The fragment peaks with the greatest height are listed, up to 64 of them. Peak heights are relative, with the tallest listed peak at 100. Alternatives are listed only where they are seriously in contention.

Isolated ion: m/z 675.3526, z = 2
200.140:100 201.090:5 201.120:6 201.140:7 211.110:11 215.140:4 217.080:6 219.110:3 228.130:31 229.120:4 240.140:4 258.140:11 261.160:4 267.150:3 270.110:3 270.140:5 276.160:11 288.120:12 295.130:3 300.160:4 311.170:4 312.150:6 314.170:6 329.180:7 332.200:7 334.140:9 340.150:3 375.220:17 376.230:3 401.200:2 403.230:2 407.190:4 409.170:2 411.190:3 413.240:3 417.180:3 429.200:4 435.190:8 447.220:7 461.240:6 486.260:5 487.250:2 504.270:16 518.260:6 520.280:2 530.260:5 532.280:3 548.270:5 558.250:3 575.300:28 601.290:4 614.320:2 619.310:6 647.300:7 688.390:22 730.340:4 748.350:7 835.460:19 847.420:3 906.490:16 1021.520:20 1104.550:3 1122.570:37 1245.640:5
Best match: NLTDAFLAEVEK - 99%
Calculated monoisotopic mass: 1348.6874 Da
Precursor mass error: +2.4 ppm
Intensity explained: 76%
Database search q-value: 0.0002
Fragment matches: a2 200.140, y10 1122.570, b2 228.130, y5 575.300, y6 688.390, y9 1021.520, y7 835.460, y3 375.220, y8 906.490, y4 504.270, internal TDA 288.120, y2 276.160, y2-H2O 258.140, b2-NH3 211.110, internal DAF 334.140, internal TDAF 435.190, b3 329.180, internal TD 217.080, b3-NH3 312.150, internal LAE 314.170, internal FLAE 461.240, y4-H2O 486.260, internal EV 229.120, internal LT 215.140, internal FL 261.160, internal AEVE 429.200, b3-H2O 311.170, internal TDA-H2O 270.110, internal LAEV 413.240, y10-H2O 1104.550, internal LTDA 401.200

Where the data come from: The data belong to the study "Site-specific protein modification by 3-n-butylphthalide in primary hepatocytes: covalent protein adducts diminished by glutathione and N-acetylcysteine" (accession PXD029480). The biological source of the sample is Rattus norvegicus. Digest: trypsin. The mass spectrometer used for acquisition was Q Exactive HF-X.